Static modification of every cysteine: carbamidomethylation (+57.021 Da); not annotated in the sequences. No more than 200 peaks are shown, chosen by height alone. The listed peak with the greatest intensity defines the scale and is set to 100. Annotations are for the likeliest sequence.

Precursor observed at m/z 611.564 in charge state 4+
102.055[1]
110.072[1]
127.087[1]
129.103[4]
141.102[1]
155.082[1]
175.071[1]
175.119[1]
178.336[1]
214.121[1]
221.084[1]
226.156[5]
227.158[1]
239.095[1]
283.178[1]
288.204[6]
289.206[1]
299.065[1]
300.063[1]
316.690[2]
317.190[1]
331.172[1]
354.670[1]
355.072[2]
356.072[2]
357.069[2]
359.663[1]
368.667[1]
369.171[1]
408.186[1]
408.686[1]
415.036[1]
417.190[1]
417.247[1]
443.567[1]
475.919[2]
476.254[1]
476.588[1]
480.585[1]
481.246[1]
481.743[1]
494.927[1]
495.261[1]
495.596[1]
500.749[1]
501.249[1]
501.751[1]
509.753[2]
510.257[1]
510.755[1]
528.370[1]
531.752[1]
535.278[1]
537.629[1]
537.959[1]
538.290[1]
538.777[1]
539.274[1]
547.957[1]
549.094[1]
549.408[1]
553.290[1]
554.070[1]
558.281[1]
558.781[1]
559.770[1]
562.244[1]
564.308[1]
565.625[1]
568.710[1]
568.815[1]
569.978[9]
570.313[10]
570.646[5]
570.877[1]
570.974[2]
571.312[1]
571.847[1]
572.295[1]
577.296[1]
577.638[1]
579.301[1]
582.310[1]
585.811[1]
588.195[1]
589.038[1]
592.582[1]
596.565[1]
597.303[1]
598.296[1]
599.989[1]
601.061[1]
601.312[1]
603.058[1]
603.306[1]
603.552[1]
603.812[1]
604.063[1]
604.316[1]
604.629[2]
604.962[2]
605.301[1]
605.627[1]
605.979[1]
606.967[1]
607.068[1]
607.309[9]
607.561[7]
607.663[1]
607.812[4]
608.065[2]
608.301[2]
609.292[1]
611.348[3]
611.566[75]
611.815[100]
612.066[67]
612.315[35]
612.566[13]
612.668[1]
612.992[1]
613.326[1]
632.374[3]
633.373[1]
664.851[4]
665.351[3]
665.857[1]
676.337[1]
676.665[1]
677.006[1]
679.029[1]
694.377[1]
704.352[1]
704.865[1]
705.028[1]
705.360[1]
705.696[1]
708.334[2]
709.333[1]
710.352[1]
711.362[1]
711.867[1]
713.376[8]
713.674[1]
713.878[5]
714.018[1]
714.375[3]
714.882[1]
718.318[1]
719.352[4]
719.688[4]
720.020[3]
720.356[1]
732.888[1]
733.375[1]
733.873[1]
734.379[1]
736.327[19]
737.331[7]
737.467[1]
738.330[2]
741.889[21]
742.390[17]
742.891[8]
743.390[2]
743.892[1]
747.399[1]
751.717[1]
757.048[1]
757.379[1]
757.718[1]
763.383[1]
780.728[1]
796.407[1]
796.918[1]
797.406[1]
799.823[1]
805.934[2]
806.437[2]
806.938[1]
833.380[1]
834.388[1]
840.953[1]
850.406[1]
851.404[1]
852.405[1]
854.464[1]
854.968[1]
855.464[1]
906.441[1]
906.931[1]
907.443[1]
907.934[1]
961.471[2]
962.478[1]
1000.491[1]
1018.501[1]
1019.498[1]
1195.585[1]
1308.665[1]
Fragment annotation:
m/z 175.119: y1
m/z 288.204: y2
m/z 417.247: y3
m/z 632.374: y5
m/z 316.690: y5²⁺
m/z 747.399: y6
m/z 664.851: y11²⁺
m/z 443.567: y11³⁺
m/z 713.376: y12²⁺
m/z 475.919: y12³⁺
m/z 741.889: y13²⁺
m/z 494.927: y13³⁺
m/z 805.934: y14²⁺
m/z 537.629: y14³⁺
m/z 854.464: y15²⁺
m/z 569.978: y15³⁺
m/z 705.028: y18³⁺
m/z 175.071: b2
m/z 331.172: b3
m/z 736.327: b6
m/z 368.667: b6²⁺
m/z 833.380: b7
m/z 417.190: b7²⁺
m/z 961.471: b8
m/z 481.246: b8²⁺
m/z 1018.501: b9
m/z 509.753: b9²⁺
m/z 558.281: b10²⁺
m/z 480.585: b13³⁺
m/z 906.441: b16²⁺
m/z 604.629: b16³⁺
m/z 676.337: b18³⁺
m/z 719.352: b19³⁺
m/z 757.048: b20³⁺
m/z 572.295: y9-NH3²⁺
m/z 704.865: y12-NH3²⁺
m/z 732.888: y13-H2O²⁺
m/z 733.375: y13-NH3²⁺
m/z 718.318: b6-H2O
m/z 359.663: b6-H2O²⁺
m/z 408.186: b7-H2O²⁺
m/z 1000.491: b9-H2O
m/z 500.749: b9-H2O²⁺
m/z 1195.585: b11-NH3
m/z 598.296: b11-NH3²⁺
m/z 711.362: b13-H2O²⁺
m/z 708.334: a6
m/z 607.068: precursor-H2O⁴⁺
m/z 607.309: precursor-NH3⁴⁺
m/z 611.566: precursor⁴⁺
m/z 127.087: internal GP-CO
m/z 155.082: internal GP
m/z 226.156: internal PK
m/z 283.178: internal PKG
m/z 102.055: immonium E
m/z 227.158: internal PK iso1
m/z 289.206: y2 iso1
m/z 317.190: y5²⁺ iso1
m/z 369.171: b6²⁺ iso1
m/z 408.686: b7-H2O²⁺ iso1
m/z 476.254: y12³⁺ iso1
m/z 476.588: y12³⁺ iso2
m/z 481.743: b8²⁺ iso1
m/z 495.261: y13³⁺ iso1
m/z 495.596: y13³⁺ iso2
m/z 501.249: b9-H2O²⁺ iso1
m/z 501.751: b9-H2O²⁺ iso2
m/z 510.257: b9²⁺ iso1
m/z 510.755: b9²⁺ iso2
m/z 537.959: y14³⁺ iso1
m/z 538.290: y14³⁺ iso2
m/z 558.781: b10²⁺ iso1
m/z 570.313: y15³⁺ iso1
m/z 570.646: y15³⁺ iso2
m/z 604.962: b16³⁺ iso1
m/z 605.301: b16³⁺ iso2
m/z 607.561: precursor-NH3⁴⁺ iso1
m/z 607.812: precursor-NH3⁴⁺ iso2
m/z 608.065: precursor-NH3⁴⁺ iso3
m/z 611.815: precursor⁴⁺ iso1
m/z 612.066: precursor⁴⁺ iso2
m/z 612.315: precursor⁴⁺ iso3
m/z 633.373: y5 iso1
m/z 665.351: y11²⁺ iso1
m/z 665.857: y11²⁺ iso2
m/z 705.360: y18³⁺ iso1
m/z 705.696: y18³⁺ iso2
m/z 709.333: a6 iso1
m/z 711.867: b13-H2O²⁺ iso1
m/z 713.878: y12²⁺ iso1
m/z 714.375: y12²⁺ iso2
m/z 714.882: y12²⁺ iso3
m/z 719.688: b19³⁺ iso1
m/z 720.020: b19³⁺ iso2
m/z 720.356: b19³⁺ iso3
m/z 733.873: y13-NH3²⁺ iso1
m/z 734.379: y13-NH3²⁺ iso2
m/z 737.331: b6 iso1
m/z 738.330: b6 iso2
m/z 742.390: y13²⁺ iso1
m/z 742.891: y13²⁺ iso2
m/z 743.390: y13²⁺ iso3
m/z 757.379: b20³⁺ iso1
m/z 757.718: b20³⁺ iso2
m/z 806.437: y14²⁺ iso1
m/z 806.938: y14²⁺ iso2
m/z 834.388: b7 iso1
m/z 854.968: y15²⁺ iso1
m/z 855.464: y15²⁺ iso2
m/z 962.478: b8 iso1
m/z 1019.498: b9 iso1
Top hit: SSRFEEPKGPPARQEDSKELR
Assignment confidence: high, 99%
Other possibilities: none
Formula: C103H167N33O36 | Bonds covered: 13 of 20 | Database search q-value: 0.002 | Taxon: Homo sapiens | Neutral mass: 2442.227 Da | Order taken from the database: F4-E6, P11-R13, Q14-E15, S17-K18

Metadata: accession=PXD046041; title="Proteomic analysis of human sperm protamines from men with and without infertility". Source species: Homo sapiens. Sample details: material: sperm; extract: acid-extracted protamines, gel bands of protamine 1 and 2. Digestion protease: chymotrypsin. Tandem mass spectra were obtained on Orbitrap Fusion Lumos.